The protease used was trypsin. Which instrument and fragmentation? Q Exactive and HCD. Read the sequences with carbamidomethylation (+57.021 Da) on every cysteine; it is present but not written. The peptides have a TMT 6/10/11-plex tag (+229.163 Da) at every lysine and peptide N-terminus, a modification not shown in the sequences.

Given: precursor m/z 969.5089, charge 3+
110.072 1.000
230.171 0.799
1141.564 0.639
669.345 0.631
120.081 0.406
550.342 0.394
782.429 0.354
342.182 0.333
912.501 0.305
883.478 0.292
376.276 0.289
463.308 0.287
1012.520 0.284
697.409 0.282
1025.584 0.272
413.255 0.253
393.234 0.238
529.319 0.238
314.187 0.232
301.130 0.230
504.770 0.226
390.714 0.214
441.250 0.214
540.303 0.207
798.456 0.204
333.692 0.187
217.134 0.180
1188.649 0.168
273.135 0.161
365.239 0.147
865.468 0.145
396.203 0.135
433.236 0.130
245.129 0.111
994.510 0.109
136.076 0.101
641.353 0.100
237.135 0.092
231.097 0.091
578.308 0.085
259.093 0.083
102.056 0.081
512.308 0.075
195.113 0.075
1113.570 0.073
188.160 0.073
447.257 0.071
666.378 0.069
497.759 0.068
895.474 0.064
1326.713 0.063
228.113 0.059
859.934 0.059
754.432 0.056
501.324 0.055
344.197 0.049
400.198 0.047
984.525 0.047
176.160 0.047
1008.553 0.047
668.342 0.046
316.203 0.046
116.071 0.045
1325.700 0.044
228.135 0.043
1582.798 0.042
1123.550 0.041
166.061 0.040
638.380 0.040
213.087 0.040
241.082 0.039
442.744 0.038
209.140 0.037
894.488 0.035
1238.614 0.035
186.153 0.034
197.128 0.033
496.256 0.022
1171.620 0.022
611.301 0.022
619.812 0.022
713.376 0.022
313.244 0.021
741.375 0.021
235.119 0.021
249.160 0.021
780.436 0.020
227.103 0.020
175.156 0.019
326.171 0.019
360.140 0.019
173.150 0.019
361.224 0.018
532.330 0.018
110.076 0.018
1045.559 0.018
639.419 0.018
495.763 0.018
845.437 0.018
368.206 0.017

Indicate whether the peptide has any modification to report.
None.

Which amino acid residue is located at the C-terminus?
K, that is, lysine.

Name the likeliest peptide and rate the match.
YFEITEEPPFVHYLNTFSSK
Estimated confidence: confident

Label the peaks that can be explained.
mz,ion
102.056,imm E
110.072,imm H
120.081,imm F
136.076,imm Y
195.113,int PP
209.140,int VH-CO
213.087,int TE-H2O
217.134,int PF-CO
227.103,int EP
228.135,int LN
230.171,intact tag
231.097,int TE
237.135,int VH
241.082,int EE-H2O
245.129,int PF
259.093,int EE
273.135,int HY-CO
301.130,int HY
342.182,int PPF
344.197,int PFV
360.140,int TEE
365.239,a(1)
376.276,y(1)
393.234,b(1)
400.198,int VHY
441.250,int PPFV
463.308,y(2)
512.308,a(2)
532.330,y(3)-H2O
540.303,b(2)
550.342,y(3)
578.308,int PPFVH
641.353,a(3)
669.345,b(3)
697.409,y(4)
741.375,int PPFVHY
754.432,a(4)
782.429,b(4)
798.456,y(5)
859.934,b(12)++
865.468,b(5)-H2O
883.478,b(5)
894.488,y(6)-H2O
895.474,y(6)-NH3
912.501,y(6)
984.525,a(6)
994.510,b(6)-H2O
1008.553,y(7)-NH3
1012.520,b(6)
1025.584,y(7)
1113.570,a(7)
1123.550,b(7)-H2O
1141.564,b(7)
1171.620,y(8)-NH3
1188.649,y(8)
1238.614,b(8)
1325.700,y(9)
1326.713,y(9) isotope

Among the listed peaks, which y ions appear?
y1, y2, y3, y4, y5, y6, y7, y8 and y9.

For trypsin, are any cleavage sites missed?
Missed cleavages: none.

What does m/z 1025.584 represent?
mz=1025.584; ion=y(7); description=the last 7 residues (LNTFSSK), charge 1+

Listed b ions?
b1, b2, b3, b4, b5, b6, b7, b8 and b12.